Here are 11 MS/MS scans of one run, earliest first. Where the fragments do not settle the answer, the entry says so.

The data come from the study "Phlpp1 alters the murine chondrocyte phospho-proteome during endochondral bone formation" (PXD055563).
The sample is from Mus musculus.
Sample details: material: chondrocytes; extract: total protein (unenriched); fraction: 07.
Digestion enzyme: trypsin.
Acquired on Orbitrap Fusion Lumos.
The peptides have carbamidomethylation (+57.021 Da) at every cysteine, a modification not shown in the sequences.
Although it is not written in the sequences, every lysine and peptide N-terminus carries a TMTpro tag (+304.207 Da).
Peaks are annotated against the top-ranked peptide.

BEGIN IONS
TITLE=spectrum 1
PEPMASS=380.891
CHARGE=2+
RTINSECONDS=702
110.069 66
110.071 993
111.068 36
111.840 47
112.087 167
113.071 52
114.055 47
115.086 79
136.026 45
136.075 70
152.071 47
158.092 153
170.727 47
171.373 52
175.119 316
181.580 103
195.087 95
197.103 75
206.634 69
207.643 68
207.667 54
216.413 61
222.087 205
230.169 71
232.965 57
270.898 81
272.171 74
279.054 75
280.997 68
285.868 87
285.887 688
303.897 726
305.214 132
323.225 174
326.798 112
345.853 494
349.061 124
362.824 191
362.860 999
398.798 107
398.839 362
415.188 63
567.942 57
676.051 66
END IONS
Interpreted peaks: nothing assigned
Candidates: unassigned

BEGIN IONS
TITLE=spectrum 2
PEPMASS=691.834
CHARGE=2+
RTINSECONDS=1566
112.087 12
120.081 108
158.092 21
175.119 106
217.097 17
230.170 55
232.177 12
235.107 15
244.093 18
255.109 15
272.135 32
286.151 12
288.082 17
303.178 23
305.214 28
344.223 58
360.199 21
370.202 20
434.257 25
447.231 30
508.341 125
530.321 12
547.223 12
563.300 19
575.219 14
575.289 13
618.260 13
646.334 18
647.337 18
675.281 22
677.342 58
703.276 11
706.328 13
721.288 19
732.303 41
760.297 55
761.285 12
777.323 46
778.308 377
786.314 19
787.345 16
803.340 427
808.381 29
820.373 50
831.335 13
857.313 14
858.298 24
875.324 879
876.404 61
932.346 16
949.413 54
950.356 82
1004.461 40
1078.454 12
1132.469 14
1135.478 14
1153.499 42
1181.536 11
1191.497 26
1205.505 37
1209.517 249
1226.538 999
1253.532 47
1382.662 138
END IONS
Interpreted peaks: 175.119 (y1 +R), 360.199 (y3 +AN), 447.231 (y4 +S), 575.289 (y5 +Q), 706.328 (y6 +M), 820.373 (y7 +N), 949.413 (y8 +E), 434.257 (b1 +E), 563.300 (b2 +E), 677.342 (b3 +N), 808.381 (b4 +M), 158.092 (y1-NH3), 272.135 (y2-NH3), 803.340 (y7-NH3), 1382.662 (p), 112.087 (imm R-NH3), 305.214 (tag ion)
Candidates: {"EENMQSANR": "95%"}

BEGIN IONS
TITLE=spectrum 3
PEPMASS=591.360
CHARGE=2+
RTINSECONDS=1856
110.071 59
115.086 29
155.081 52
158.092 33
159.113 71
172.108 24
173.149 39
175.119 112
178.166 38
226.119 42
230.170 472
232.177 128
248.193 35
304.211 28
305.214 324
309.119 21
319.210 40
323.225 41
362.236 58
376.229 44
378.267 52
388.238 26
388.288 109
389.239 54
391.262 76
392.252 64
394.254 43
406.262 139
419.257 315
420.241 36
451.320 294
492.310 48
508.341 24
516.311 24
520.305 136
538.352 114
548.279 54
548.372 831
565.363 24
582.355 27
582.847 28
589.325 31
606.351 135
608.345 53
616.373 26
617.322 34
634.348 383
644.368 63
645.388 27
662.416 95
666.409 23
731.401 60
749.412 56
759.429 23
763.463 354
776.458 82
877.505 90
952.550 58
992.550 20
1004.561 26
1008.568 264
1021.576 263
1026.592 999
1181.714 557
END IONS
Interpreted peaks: nothing assigned
Candidates: not identified

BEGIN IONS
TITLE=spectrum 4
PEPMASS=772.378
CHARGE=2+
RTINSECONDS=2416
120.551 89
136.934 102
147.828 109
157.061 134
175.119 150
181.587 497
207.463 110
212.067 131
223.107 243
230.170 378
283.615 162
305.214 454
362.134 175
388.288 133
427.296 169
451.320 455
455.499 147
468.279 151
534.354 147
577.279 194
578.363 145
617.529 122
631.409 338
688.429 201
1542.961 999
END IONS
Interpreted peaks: nothing assigned
Candidates: none found

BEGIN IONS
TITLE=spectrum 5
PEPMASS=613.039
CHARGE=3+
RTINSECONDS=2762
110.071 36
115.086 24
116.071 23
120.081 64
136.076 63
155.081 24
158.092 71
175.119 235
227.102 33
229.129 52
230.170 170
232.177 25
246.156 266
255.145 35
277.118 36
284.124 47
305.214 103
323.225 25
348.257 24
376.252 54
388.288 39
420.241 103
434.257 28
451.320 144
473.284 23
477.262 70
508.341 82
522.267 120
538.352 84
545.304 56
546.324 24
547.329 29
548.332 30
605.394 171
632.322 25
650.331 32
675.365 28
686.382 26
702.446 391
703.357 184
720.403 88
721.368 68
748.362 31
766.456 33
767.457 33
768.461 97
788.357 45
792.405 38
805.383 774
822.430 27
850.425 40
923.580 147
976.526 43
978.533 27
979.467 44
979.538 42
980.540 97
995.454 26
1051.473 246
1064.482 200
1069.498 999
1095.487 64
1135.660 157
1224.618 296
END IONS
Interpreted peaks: 451.320 (y1 +K), 508.341 (y2 +G), 605.394 (y3 +P), 702.446 (y4 +P), 376.252 (b1 +A), 923.580 (b3 +KD), 1135.660 (b5 +PD), 348.257 (a1), 305.214 (tag ion)
Candidates: {"AKDPDPPGK": "90%"}

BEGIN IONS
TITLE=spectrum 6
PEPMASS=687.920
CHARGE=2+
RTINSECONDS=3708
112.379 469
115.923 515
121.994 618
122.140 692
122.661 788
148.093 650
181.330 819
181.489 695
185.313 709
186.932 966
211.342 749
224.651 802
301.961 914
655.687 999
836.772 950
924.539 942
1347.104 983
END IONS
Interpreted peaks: nothing assigned
Candidates: none found

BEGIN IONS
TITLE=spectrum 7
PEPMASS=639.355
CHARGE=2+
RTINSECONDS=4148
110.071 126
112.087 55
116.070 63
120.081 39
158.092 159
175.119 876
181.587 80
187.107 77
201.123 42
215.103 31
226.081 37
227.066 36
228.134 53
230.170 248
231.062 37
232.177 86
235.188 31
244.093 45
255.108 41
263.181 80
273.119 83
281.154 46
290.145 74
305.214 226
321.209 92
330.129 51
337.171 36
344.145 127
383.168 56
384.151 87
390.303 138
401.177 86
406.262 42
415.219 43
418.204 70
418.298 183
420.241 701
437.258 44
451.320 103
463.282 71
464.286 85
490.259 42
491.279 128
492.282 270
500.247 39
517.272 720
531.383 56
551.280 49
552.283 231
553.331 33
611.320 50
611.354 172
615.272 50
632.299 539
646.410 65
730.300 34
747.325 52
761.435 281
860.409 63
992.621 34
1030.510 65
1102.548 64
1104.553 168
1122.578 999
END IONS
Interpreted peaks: nothing assigned
Candidates: unknown

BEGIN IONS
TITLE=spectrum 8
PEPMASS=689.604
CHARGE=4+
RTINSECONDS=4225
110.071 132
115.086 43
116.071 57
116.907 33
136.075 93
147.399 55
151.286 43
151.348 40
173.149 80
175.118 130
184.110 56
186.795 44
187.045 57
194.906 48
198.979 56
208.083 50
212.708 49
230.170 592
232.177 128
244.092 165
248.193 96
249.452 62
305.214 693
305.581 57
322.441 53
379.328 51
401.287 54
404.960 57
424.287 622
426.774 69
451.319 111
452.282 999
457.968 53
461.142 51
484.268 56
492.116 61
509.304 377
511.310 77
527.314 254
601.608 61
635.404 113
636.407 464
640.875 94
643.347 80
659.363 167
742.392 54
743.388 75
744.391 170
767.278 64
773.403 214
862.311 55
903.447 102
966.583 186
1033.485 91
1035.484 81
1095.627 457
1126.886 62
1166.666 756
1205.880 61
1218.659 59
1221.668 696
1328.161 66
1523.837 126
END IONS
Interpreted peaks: 175.118 (y1 +R), 659.363 (y5), 773.403 (y6 +N), 1033.485 (y8 +ME), 426.774 (b2++ +KD), 966.583 (b3 +N), 1095.627 (b4 +E), 1166.666 (b5 +A), 110.071 (imm H), 136.075 (imm Y), 305.214 (tag ion)
Candidates: {"KDNEALQDAEMENYAHLR": "90%"}

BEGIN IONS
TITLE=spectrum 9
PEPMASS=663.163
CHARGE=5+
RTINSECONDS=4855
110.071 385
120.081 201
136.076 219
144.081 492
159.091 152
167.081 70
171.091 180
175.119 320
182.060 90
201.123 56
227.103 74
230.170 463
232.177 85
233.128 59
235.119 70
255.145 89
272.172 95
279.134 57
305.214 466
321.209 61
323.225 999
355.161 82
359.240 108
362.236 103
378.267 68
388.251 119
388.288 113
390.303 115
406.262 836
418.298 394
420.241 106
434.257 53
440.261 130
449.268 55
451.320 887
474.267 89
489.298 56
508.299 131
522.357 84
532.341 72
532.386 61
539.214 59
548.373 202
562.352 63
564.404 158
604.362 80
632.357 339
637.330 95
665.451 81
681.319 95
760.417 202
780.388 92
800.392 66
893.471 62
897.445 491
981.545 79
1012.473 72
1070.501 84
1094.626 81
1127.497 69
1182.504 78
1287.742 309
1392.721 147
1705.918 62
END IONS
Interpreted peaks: nothing assigned
Candidates: no confident match

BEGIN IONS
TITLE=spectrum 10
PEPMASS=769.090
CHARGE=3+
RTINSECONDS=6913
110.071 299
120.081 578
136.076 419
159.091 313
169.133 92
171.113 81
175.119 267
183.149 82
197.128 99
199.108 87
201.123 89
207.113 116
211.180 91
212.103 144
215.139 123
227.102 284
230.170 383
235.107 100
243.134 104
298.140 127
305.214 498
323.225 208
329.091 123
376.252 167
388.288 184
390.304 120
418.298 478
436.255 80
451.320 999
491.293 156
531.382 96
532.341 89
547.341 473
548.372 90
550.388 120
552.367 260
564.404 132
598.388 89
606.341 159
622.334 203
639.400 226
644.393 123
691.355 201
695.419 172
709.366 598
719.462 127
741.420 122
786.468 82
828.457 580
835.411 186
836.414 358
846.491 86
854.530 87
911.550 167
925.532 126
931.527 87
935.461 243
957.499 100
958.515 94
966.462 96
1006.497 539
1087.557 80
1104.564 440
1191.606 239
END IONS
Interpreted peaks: nothing assigned
Candidates: unknown
Seems to contain ions of: WMSPEAVLEGDFSTK/3 at m/z 769.07, with 451.320 (y1), 552.367 (y2), 622.334 (b2), 639.400 (y3), 709.366 (b3), 786.468 (y4), 935.461 (b5), 958.515 (y6), 1006.497 (b6), 1087.557 (y7)

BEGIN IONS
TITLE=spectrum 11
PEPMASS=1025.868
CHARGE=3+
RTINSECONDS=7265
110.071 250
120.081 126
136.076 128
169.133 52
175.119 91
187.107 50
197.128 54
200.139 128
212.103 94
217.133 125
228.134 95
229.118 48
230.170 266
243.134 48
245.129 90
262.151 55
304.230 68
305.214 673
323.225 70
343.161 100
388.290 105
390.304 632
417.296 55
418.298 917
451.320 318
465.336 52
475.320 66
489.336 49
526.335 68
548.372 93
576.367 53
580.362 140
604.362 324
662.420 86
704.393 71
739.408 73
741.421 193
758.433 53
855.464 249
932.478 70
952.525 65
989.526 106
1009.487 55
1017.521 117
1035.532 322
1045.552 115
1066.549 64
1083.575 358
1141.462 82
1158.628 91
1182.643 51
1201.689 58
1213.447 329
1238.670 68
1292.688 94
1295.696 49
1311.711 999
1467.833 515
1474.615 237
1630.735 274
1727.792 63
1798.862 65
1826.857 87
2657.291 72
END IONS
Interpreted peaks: nothing assigned
Candidates: unassigned